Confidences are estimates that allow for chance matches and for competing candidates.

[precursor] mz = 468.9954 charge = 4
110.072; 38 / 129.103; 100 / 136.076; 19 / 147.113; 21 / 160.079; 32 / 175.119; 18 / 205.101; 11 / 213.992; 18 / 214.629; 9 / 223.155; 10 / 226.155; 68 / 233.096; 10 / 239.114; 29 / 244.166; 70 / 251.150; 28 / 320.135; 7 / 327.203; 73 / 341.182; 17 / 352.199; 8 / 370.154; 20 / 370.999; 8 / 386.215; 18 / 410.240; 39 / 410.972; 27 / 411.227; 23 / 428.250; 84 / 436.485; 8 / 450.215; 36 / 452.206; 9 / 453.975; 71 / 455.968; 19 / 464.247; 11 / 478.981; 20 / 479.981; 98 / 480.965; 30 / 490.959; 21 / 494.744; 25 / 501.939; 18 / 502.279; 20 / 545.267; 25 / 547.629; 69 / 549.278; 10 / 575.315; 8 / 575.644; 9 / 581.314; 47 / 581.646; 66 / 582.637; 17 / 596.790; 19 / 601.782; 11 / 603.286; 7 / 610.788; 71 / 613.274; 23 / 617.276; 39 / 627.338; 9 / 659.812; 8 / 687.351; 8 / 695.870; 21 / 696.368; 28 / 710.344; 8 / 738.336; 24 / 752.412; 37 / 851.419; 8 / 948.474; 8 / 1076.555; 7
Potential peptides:
#1 MTHLHMRPSEPKPSPK (secure)
Calculated monoisotopic mass: 1871.9498 Da; Share of listed intensity explained: 57%; Backbone bonds with an ion: 9 of 15; Protein match: Forkhead box protein P2 (FOXP2, O15409); Position in protein: 406-421; Protein's organism: Homo sapiens; Neutral mass: 1871.952 Da
Annotated peaks:
Imm-H: 110.07
y1-H2O: 129.10
y1: 147.11
a2: 205.10
y4^2: 214.63
y2-H2O: 226.16
b2: 233.10
y2: 244.17
y6^2: 327.20
int. THL: 352.20
b3: 370.15
y4-H2O: 410.24
y14^4: 410.97
y4-NH3: 411.23
y4: 428.25
y12^3: 464.25
y13^3: 501.94
y13^3+i: 502.28
y14^3: 547.63
y15^3: 581.31
y15^3+i: 581.65
b10-H2O^2: 601.78
b10^2: 610.79
y11^2: 627.34
y12-NH3^2: 687.35
y12^2: 695.87
y12^2+i: 696.37
y13^2: 752.41

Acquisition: The sample was sourced from Homo sapiens. Ion dissociation was performed by HCD.